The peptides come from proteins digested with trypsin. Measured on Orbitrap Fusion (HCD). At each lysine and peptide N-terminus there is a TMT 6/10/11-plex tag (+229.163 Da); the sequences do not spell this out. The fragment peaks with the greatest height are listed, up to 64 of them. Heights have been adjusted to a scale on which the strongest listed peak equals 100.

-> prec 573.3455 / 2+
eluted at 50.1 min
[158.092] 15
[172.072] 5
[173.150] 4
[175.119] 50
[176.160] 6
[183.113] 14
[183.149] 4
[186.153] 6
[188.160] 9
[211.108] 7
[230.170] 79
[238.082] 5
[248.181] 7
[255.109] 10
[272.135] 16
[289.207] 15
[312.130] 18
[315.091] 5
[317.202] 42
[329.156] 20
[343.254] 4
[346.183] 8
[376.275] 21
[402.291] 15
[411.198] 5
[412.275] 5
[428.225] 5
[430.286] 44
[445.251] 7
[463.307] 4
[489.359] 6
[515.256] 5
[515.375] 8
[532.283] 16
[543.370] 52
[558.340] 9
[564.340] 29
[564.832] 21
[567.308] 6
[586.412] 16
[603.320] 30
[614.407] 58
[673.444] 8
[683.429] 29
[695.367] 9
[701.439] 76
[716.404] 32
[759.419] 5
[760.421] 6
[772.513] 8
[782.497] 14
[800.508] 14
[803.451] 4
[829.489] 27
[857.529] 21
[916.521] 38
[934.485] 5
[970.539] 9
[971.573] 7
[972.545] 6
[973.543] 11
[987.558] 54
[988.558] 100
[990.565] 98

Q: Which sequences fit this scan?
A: {"SLLASVGNR": "very high"}

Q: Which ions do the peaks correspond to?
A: y1-NH3 (158.092), int GN (172.072), y1 (175.119), intact tag (230.170), y2-NH3 (272.135), a1 (289.207), b1 (317.202), y3-NH3 (329.156), y3 (346.183), a2 (402.291), b2-H2O (412.275), y4-NH3 (428.225), b2 (430.286), y4 (445.251), y5-NH3 (515.256), a3 (515.375), y5 (532.283), b3 (543.370), precursor-H2O^2 (564.340), precursor-NH3^2 (564.832), a4 (586.412), y6 (603.320), b4 (614.407), a5 (673.444), b5-H2O (683.429), b5 (701.439), y7 (716.404), a6 (772.513), b6-H2O (782.497), b6 (800.508), y8 (829.489), b7 (857.529), b8 (971.573)

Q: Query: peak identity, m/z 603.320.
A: m/z 603.320 = y6; the last 6 residues (ASVGNR), charge 1+.